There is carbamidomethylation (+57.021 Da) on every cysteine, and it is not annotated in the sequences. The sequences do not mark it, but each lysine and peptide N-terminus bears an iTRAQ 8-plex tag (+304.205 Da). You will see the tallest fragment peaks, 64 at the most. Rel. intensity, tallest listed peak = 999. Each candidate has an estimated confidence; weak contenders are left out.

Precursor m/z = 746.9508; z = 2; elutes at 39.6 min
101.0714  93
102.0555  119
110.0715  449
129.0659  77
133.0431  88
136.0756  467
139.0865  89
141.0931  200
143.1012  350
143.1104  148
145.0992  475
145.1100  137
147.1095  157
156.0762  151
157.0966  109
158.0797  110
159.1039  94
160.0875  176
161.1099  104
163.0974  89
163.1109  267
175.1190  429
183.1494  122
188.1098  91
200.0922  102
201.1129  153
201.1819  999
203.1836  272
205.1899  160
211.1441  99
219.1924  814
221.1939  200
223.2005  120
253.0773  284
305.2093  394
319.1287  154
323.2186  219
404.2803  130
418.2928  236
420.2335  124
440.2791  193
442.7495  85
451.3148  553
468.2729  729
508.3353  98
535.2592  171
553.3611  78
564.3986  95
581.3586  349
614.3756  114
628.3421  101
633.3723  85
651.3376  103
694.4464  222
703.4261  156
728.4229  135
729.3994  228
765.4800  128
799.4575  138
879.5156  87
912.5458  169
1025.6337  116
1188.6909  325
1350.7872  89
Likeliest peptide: YILANYK (possible); YIIANYK (possible)
The sequence fits with Ile and with Leu.
Neutral mass: 1491.887 Da
Peak annotations, assuming the first: 468.2729 b1+ | 451.3148 y1+ | 136.0756 imm. Y | 305.2093 intact tag | 581.3586 b2+ | 694.4464 b3+ | 440.2791 a1+ | 912.5458 y5+ | 799.4575 y4+ | 728.4229 y3+ | 765.4800 b4+ | 1025.6337 y6+ | 614.3756 y2+ | 879.5156 b5+ | 553.3611 a2+

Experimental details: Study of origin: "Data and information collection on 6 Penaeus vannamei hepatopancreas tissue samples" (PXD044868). Sample from Penaeus vannamei. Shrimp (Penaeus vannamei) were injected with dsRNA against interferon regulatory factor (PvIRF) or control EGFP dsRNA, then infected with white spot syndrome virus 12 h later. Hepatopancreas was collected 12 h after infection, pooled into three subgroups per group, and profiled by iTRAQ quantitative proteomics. The sample: material: hepatopancreas; treatment: white spot syndrome virus infection; time: 12 h post infection. Peptides were produced with trypsin as the protease. The peptides were measured on Q Exactive HF.